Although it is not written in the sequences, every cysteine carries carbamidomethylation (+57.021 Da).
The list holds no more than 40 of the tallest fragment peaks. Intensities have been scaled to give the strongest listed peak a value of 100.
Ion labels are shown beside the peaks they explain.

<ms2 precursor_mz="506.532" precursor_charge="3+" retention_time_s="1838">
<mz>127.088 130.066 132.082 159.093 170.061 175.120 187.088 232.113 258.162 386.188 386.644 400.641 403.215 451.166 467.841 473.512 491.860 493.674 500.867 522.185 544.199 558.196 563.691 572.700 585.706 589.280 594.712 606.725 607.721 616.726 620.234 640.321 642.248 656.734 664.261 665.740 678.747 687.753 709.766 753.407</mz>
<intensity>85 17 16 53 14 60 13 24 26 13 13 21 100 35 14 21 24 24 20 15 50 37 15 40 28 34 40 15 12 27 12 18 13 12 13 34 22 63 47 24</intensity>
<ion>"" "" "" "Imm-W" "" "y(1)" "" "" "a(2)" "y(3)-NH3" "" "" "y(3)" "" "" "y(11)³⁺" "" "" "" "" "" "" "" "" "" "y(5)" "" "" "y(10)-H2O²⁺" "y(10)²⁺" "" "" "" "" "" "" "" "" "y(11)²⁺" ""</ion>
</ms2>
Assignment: VWCTTNEGEPMR with a calcium ion in place of two protons (+37.947 Da) (unlocalised)
Probability correct: 40%
Neutral mass: 1516.574 Da

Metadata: Proteins were proteolysed with trypsin. Setup: Orbitrap Exploris 480, HCD.